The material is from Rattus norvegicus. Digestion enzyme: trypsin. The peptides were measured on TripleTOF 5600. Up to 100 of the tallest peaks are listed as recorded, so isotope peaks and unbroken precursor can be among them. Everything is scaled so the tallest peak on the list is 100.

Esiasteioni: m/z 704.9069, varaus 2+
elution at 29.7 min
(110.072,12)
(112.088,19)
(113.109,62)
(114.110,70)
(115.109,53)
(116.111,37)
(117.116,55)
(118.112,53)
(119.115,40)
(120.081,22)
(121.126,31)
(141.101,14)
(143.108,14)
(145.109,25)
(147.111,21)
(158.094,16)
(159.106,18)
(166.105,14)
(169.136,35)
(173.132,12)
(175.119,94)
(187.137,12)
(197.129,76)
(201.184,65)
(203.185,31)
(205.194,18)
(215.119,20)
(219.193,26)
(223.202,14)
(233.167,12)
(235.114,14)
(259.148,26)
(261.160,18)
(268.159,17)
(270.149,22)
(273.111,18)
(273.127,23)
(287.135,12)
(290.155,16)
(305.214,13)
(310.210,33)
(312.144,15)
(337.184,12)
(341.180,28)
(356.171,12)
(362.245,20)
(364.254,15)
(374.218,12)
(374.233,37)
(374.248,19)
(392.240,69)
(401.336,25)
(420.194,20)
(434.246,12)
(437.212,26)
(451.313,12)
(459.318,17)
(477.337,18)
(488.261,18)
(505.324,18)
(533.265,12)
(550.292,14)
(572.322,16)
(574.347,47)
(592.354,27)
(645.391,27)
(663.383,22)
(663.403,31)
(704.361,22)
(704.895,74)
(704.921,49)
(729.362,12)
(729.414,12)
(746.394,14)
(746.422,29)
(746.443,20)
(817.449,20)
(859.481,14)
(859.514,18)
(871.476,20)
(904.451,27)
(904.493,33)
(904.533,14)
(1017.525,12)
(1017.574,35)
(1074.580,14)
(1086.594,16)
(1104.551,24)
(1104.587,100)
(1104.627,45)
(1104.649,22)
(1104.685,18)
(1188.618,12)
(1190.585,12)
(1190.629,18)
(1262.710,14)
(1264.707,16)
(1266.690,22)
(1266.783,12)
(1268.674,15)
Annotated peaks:
175.12 → y1 +R
437.21 → y3 +FD
550.29 → y4 +I
746.42 → y6 +PV
817.45 → y7 +A
904.49 → y8 +S
1017.57 → y9 +I
392.24 → b1 +(+304.21)-S
505.32 → b2 +I
592.35 → b3 +S
663.40 → b4 +A
859.51 → b6 +PV
158.09 → y1-NH3
420.19 → y3-NH3
533.27 → y4-NH3
574.35 → b3-H2O
645.39 → b4-H2O
364.25 → a1
477.34 → a2
310.21 → int(PVI)
112.09 → imm R-NH3
305.21 → tag ion
113.11 → reporter
114.11 → reporter
115.11 → reporter
116.11 → reporter
117.12 → reporter
118.11 → reporter
119.12 → reporter
Match: (+304.21)-SISAPVIFDR
Probability correct: 99%
Modified residues: an iTRAQ 8-plex tag on the N-terminus | Theoretical neutral mass: 1407.8029 Da | Mass error: -2.6 ppm | Share of listed intensity explained: 39% | Backbone bonds with an ion: 7 of 9 | Neutral mass: 1407.799 Da